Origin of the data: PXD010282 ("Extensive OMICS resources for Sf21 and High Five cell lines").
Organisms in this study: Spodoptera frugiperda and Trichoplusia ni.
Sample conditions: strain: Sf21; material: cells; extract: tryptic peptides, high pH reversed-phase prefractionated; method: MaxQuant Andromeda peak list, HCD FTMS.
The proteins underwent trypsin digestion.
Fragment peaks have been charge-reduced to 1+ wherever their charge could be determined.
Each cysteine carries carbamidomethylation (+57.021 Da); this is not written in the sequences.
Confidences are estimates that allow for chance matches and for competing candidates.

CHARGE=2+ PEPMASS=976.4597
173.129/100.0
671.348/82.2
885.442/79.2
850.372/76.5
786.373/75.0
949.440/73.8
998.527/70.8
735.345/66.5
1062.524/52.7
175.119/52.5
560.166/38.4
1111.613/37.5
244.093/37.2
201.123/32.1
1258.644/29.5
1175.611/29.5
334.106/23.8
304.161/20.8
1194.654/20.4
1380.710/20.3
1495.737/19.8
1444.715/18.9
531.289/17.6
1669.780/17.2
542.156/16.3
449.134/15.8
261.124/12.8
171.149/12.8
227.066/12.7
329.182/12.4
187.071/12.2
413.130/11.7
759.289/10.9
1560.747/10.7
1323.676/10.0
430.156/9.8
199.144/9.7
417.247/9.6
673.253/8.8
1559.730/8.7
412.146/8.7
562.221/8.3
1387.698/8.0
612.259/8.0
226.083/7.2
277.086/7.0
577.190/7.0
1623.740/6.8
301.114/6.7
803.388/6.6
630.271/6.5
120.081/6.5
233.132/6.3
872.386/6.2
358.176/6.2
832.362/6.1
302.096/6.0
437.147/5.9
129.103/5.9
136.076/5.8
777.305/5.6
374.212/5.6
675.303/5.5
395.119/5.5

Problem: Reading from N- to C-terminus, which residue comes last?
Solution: Arginine (R).

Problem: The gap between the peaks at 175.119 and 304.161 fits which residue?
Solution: gap=129.042; residue=glutamate (E); residue mass=129.043

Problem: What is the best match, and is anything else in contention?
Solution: SIQDGEM[Oxidation]LLVDGM[Oxidation]NLER
Estimated probability: 99%

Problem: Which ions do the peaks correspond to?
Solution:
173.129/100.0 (a2)
671.348/82.2 (y6-CH4SO)
885.442/79.2 (y8-CH4SO)
850.372/76.5 (y7)
786.373/75.0 (y7-CH4SO)
949.440/73.8 (y8)
998.527/70.8 (y9-CH4SO)
735.345/66.5 (y6)
1062.524/52.7 (y9)
175.119/52.5 (y1)
560.166/38.4 (unassigned)
1111.613/37.5 (y10-CH4SO)
244.093/37.2 (int. QD)
201.123/32.1 (b2)
1258.644/29.5 (y11-CH4SO)
1175.611/29.5 (y10)
334.106/23.8 (int. GEM[Oxidation])
304.161/20.8 (y2)
1194.654/20.4 (unassigned)
1380.710/20.3 (unassigned)
1495.737/19.8 (unassigned)
1444.715/18.9 (y13-CH4SO)
531.289/17.6 (y4)
1669.780/17.2 (unassigned)
542.156/16.3 (unassigned)
449.134/15.8 (int. DGEM[Oxidation])
261.124/12.8 (int. M[Oxidation]L)
171.149/12.8 (unassigned)
227.066/12.7 (unassigned)
329.182/12.4 (b3)
187.071/12.2 (int. GE)
413.130/11.7 (unassigned)
759.289/10.9 (unassigned)
1560.747/10.7 (y14-CH4SO 13C)
1323.676/10.0 (unassigned)
430.156/9.8 (int. QDGE)
199.144/9.7 (unassigned)
417.247/9.6 (y3)
673.253/8.8 (unassigned)
1559.730/8.7 (y14-CH4SO)
412.146/8.7 (unassigned)
562.221/8.3 (unassigned)
1387.698/8.0 (unassigned)
612.259/8.0 (b6-H2O)
226.083/7.2 (unassigned)
277.086/7.0 (int. EM[Oxidation])
577.190/7.0 (unassigned)
1623.740/6.8 (y14)
301.114/6.7 (int. QDG)
803.388/6.6 (unassigned)
630.271/6.5 (b6)
120.081/6.5 (unassigned)
233.132/6.3 (int. M[Oxidation]L-CO)
872.386/6.2 (b8-H2O)
358.176/6.2 (unassigned)
832.362/6.1 (y7-H2O)
302.096/6.0 (int. DGE)
437.147/5.9 (unassigned)
129.103/5.9 (unassigned)
136.076/5.8 (unassigned)
777.305/5.6 (b7)
374.212/5.6 (int. M[Oxidation]LL)
675.303/5.5 (unassigned)
395.119/5.5 (unassigned)